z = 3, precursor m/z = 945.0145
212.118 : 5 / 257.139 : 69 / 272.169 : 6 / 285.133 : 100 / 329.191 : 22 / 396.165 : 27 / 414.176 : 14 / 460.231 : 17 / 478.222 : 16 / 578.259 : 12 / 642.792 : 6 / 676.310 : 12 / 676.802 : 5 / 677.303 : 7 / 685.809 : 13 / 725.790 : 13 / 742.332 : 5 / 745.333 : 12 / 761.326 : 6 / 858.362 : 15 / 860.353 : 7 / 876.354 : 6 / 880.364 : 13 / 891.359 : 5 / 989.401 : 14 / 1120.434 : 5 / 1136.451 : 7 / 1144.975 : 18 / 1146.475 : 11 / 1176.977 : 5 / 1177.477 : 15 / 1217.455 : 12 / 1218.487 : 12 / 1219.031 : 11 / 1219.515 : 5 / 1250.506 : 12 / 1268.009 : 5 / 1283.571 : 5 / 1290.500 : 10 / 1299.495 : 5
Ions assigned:
- 272.169: y2 +PR
- 329.191: y3 +G
- 460.231: y4 +M
- 676.310: y6 +SE
- 285.133: b2 +HF
- 414.176: b3 +E
- 745.333: y7-H3PO4
- 860.353: y8-H3PO4
- 989.401: y9-H3PO4
- 1299.495: y24-H3PO4 2+
- 396.165: b3-H2O
- 478.222: b9-H3PO4 2+
- 578.259: b11-H3PO4 2+
- 1283.571: b13-H3PO4
- 685.809: b14-H3PO4 2+
- 725.790: b14-H2O 2+
- 257.139: a2
- 677.303: y6 isotope
Match: HFESTGRAS[+79.9663]AEGASMM[+15.9949]EDS[+79.9663]SEMGPR
Match confidence: 40%
Alternative assignments: HFES[+79.9663]TGRASAEGASMM[+15.9949]EDS[+79.9663]SEMGPR [35%]; HFEST[+79.9663]GRASAEGASMM[+15.9949]EDS[+79.9663]SEMGPR [10%]; HFES[+79.9663]TGRASAEGASM[+15.9949]MEDSS[+79.9663]EMGPR [5%]
Same sequence; the site is what is uncertain.
Precursor neutral mass: 2832.022 Da

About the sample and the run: The material is from Xenopus tropicalis. Sample conditions: material: whole embryo lysate, soluble fraction; genotype: wild type; treatment: uninjected control; time: stage 12. Run on LTQ Orbitrap Elite.